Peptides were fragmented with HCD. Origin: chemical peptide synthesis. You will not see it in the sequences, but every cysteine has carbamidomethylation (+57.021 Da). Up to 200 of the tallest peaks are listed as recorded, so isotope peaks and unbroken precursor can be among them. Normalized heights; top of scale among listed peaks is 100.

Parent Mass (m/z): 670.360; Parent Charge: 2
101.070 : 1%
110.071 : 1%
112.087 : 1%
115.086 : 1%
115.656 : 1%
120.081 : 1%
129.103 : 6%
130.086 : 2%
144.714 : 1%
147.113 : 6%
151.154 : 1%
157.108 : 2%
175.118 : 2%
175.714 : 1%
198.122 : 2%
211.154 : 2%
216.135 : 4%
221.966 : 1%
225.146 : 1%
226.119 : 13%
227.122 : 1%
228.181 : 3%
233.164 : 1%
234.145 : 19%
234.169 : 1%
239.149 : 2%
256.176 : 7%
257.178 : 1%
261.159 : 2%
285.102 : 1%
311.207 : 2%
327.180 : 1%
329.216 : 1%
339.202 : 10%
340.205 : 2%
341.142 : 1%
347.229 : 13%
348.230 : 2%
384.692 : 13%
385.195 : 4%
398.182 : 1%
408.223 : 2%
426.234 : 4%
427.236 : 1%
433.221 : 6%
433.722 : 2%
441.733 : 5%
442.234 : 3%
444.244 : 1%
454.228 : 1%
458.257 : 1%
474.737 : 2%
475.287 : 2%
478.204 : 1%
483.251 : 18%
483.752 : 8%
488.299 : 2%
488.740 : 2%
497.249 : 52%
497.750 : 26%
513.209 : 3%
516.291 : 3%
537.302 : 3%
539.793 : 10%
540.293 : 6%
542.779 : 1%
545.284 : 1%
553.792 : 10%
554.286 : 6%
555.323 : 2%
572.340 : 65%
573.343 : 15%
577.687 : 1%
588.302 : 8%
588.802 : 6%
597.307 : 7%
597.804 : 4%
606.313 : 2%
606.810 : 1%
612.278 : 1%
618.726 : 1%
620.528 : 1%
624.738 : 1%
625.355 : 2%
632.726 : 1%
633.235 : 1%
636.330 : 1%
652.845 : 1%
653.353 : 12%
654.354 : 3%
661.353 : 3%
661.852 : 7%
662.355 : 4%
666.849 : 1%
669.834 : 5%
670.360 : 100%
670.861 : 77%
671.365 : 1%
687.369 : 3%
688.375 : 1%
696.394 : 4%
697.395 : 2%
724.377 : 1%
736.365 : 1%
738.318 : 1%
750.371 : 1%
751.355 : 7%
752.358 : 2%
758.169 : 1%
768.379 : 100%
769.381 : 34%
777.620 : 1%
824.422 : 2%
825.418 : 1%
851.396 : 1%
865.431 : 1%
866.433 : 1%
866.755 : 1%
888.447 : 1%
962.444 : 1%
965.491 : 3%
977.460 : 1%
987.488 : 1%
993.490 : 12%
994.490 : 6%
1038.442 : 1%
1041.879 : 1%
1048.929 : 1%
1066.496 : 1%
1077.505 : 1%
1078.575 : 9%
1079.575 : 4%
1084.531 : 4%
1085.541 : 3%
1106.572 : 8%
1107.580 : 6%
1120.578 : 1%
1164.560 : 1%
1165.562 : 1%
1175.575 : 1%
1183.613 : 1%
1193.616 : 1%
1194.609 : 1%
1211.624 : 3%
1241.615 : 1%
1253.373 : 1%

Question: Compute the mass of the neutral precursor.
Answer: The expression (m/z − 1.00728) × 2 evaluates to 1338.705 Da.

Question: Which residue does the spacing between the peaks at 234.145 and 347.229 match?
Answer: The gap amounts to 113.084; the matching residue is leucine or isoleucine (L/I) at residue mass 113.084.

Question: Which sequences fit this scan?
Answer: RVPYHDPQISK (secure)

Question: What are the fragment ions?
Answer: 101.070 -> imm. Q | 110.071 -> imm. H | 112.087 -> imm. R-NH3 | 129.103 -> y1-H2O | 130.086 -> y1-NH3 | 147.113 -> y1 | 198.122 -> internal PQ-CO | 216.135 -> y2-H2O | 226.119 -> internal PQ | 227.122 -> internal PQ 13C | 228.181 -> a2 | 234.145 -> y2 | 239.149 -> b2-NH3 | 256.176 -> b2 | 257.178 -> b2 13C | 327.180 -> b5++ | 329.216 -> y3-H2O | 339.202 -> internal PQI | 340.205 -> internal PQI 13C | 347.229 -> y3 | 348.230 -> y3 13C | 384.692 -> b6++ | 385.195 -> b6++ 13C | 398.182 -> internal PYH | 426.234 -> internal PQIS | 427.236 -> internal PQIS 13C | 433.221 -> b7++ | 433.722 -> b7++ 13C | 454.228 -> internal DPQI | 458.257 -> y4-NH3 | 475.287 -> y4 | 478.204 -> internal HDPQ | 488.299 -> a4 | 488.740 -> b8-NH3++ | 497.249 -> b8++ | 497.750 -> b8++ 13C | 513.209 -> internal PYHD | 516.291 -> b4 | 542.779 -> y9++ | 545.284 -> b9-NH3++ | 553.792 -> b9++ | 572.340 -> y5 | 573.343 -> y5 13C | 588.302 -> b10-H2O++ | 588.802 -> b10-H2O++ 13C | 597.307 -> b10++ | 597.804 -> b10++ 13C | 625.355 -> a5 | 636.330 -> b5-NH3 | 653.353 -> b5 | 654.354 -> b5 13C | 661.353 -> precursor-H2O++ | 661.852 -> precursor-NH3++ | 662.355 -> precursor-NH3++ 13C | 670.360 -> precursor++ | 670.861 -> precursor++ 13C | 671.365 -> precursor++ 13C2 | 687.369 -> y6 | 688.375 -> y6 13C | 738.318 -> internal PYHDPQ | 750.371 -> b6-H2O | 751.355 -> b6-NH3 | 752.358 -> b6-NH3 13C | 768.379 -> b6 | 769.381 -> b6 13C | 824.422 -> y7 | 865.431 -> b7 | 866.433 -> b7 13C | 965.491 -> a8 | 987.488 -> y8 | 993.490 -> b8 | 994.490 -> b8 13C | 1078.575 -> a9 | 1079.575 -> a9 13C | 1084.531 -> y9 | 1085.541 -> y9 13C | 1106.572 -> b9 | 1107.580 -> b9 13C | 1183.613 -> y10 | 1193.616 -> b10

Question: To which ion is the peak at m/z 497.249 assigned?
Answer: m/z 497.249 is labelled b8++, which refers to the first 8 residues (RVPYHDPQ), charge 2+.

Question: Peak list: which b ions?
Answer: b2, b4, b5, b6, b7, b8, b9 and b10.